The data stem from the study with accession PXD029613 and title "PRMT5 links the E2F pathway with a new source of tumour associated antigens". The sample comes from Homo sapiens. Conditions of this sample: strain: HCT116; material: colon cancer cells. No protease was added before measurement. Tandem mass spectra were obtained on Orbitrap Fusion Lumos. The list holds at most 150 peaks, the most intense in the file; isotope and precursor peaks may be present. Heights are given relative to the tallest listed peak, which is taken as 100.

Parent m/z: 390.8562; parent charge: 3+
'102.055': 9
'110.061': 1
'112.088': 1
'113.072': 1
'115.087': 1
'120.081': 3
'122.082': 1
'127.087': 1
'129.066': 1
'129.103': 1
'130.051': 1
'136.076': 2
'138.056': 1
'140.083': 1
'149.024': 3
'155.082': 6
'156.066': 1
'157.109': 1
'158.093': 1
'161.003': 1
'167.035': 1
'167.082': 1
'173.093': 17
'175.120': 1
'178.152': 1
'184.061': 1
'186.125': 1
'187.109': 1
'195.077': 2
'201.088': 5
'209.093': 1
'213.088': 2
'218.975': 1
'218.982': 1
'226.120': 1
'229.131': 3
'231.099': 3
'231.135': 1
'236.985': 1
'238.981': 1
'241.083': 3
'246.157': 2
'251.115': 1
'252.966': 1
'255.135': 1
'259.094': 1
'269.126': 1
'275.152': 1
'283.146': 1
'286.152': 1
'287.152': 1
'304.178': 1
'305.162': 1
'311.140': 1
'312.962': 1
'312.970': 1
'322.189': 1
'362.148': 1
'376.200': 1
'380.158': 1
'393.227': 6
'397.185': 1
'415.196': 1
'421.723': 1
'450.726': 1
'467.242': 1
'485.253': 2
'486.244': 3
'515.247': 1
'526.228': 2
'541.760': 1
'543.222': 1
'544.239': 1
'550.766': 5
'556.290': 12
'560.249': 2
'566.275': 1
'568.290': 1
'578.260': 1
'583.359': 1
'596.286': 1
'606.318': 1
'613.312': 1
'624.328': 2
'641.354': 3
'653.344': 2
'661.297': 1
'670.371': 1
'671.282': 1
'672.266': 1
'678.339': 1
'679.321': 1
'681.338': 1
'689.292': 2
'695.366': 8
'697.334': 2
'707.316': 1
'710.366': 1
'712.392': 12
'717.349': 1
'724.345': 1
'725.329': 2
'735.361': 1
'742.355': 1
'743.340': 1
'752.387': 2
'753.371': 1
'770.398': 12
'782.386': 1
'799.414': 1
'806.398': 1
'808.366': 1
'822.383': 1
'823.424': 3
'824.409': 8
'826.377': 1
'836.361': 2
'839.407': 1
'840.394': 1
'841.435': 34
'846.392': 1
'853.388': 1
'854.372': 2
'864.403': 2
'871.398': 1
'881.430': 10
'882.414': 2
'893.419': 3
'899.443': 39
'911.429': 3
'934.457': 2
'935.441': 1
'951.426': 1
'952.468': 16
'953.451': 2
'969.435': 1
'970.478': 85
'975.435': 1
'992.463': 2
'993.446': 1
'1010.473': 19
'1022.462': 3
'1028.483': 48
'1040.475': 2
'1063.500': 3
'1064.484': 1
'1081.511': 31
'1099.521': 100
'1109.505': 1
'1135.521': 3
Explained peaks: 246.157 y2+, 393.227 y3+, 556.290 y4+, 712.392 y5+, 841.435 y6+, 970.478 y7+, 1099.521 y8+, 201.088 b2+, 1081.511 b8+, 229.131 y2-NH3+, 376.200 y3-NH3+, 695.366 y5-NH3+, 823.424 y6-H2O+, 824.409 y6-NH3+, 952.468 y7-H2O+, 953.451 y7-NH3+, 1063.500 b8-H2O+, 1064.484 b8-NH3+, 173.093 a2+, 231.099 int EE-CO, 241.083 int EE-H2O, 259.094 int EE, 283.146 int YF-CO, 286.152 int ER, 304.178 int FR, 311.140 int YF, 397.185 int EER-H2O, 415.196 int EER, 467.242 int RYF, 544.239 int EEER, 578.260 int EERY, 596.286 int ERYF, 102.055 Imm-E, 112.088 Imm-R-NH3, 120.081 Imm-F, 136.076 Imm-Y
Candidate: AEEERYFRA 99%
Theoretical neutral mass: 1169.5465 Da | Mass error: +0.2 ppm | Matched intensity: 61% | Backbone bonds with an ion: 8 of 8 | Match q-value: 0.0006 | Source protein: ATPase inhibitor, mitochondrial (ATP5IF1, Q9UII2) | Location: 53-61 | Neutral mass: 1169.547 Da | Residues whose order the peaks leave open: none